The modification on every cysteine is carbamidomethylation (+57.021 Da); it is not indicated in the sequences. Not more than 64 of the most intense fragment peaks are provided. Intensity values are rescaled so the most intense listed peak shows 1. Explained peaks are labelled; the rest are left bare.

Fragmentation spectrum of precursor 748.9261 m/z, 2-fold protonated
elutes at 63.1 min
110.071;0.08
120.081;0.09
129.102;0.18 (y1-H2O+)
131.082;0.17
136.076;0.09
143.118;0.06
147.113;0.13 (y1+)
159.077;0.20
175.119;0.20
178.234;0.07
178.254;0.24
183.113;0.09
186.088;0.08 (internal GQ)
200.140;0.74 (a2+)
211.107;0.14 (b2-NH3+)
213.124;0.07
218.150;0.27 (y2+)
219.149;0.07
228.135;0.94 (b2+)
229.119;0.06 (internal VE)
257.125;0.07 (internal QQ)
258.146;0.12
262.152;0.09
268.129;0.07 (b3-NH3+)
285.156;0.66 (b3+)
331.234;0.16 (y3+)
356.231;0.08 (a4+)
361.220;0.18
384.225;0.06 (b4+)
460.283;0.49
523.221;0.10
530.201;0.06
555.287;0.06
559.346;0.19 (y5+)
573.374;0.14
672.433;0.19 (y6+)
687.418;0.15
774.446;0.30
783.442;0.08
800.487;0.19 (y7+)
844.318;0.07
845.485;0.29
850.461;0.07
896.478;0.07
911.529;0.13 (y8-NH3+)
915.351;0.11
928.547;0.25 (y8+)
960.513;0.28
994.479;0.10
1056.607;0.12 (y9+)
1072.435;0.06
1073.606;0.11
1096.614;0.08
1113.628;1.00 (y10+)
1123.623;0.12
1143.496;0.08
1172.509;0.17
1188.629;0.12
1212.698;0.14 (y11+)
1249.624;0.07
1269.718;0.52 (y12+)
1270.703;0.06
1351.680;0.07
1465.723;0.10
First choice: NLGVGQQQLVEIAK [near certain, 99%]
PTMs: none
Elemental formula: C65H113N19O21
Calculated mass: 1495.8358 Da
Error: +1.2 ppm
Intensity explained: 55%
Cleavages seen: 11 of 13
Protein match: Xylose import ATP-binding protein XylG (xylG, Q2RGX2)
Protein positions: 143-156
Residues whose order the peaks leave open: N1-L2, V10-E11
Likely interfering peptide: SAVANAEHNYDLDASNLVVSR [z=3] - b2+ 159.077, y1+ 175.119, b3+ 258.146, y2+ 262.152, y3+ 361.220, y5+ 573.374, y6+ 687.418, y7+ 774.446, y8+ 845.485, y9+ 960.513, y11+ 1188.629, y12+ 1351.680, y13+ 1465.723

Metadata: The sample under study is from Moorella thermoacetica ATCC 39073. Conditions of this sample: strain: ATCC 39073. Proteins were proteolysed with trypsin. Instrument: Orbitrap Fusion Lumos, HCD.